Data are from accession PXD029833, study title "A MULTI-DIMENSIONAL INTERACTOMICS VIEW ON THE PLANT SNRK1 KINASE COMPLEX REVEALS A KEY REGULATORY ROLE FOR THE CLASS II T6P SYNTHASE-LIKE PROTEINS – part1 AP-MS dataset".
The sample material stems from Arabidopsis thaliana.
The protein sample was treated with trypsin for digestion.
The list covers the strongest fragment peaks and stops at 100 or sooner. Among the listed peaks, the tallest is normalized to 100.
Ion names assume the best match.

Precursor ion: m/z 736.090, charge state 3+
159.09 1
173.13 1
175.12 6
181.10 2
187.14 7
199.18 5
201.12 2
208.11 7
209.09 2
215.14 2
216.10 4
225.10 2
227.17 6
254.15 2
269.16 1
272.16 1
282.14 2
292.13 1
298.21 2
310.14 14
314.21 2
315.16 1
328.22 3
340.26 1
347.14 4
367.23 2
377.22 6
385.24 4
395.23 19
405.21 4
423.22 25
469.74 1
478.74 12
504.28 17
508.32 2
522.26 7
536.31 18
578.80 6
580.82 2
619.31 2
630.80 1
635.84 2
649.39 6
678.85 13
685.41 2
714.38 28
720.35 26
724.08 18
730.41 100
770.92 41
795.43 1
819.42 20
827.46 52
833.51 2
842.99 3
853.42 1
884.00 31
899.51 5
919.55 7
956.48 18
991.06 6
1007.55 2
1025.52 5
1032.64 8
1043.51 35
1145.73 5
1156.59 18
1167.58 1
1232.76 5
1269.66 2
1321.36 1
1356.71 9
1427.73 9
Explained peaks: 175.12 = y1 +R, 504.28 = y4 +SLE, 619.31 = y5 +D, 720.35 = y6 +T, 819.42 = y7 +V, 956.48 = y8 +H, 478.74 = y8++, 1043.51 = y9 +S, 522.26 = y9++, 1156.59 = y10 +L, 578.80 = y10++, 1269.66 = y11 +L, 1356.71 = y12 +S, 678.85 = y12++, 1427.73 = y13 +A, 714.38 = y13++, 770.92 = y14++ +L, 827.46 = y15++ +L, 884.00 = y16++ +L, 991.06 = y18++ +TL, 469.74 = y8-H2O++, 208.11 = b2-H2O, 209.09 = b2-NH3, 310.14 = b3-NH3, 423.22 = b4-NH3, 536.31 = b5-NH3, 649.39 = b6-NH3, 833.51 = b8-NH3, 919.55 = b9-H2O, 1032.64 = b10-H2O, 1145.73 = b11-H2O, 1232.76 = b12-H2O, 685.41 = b13-H2O++, 842.99 = b16-H2O++, 1007.55 = b19-H2O++, 730.41 = precursor-NH3+++, 173.13 = internal SL-CO, 187.14 = internal TL-CO, 199.18 = internal LL-CO, 201.12 = internal SL, 215.14 = internal TL, 225.10 = internal SH, 227.17 = internal LL, 254.15 = internal LAS-H2O, 272.16 = internal LAS, 298.21 = internal LLA, 314.21 = internal SLL, 328.22 = internal TLL, 340.26 = internal LLL, 385.24 = internal LLAS
Best hit: QPTLLLLASLLSHVTDSLER
Confidence: highly likely, 90%
Alternatives: none in contention
Mods: none
Calculated mass: 2205.2369 Da
Cleavages seen: 15 of 19
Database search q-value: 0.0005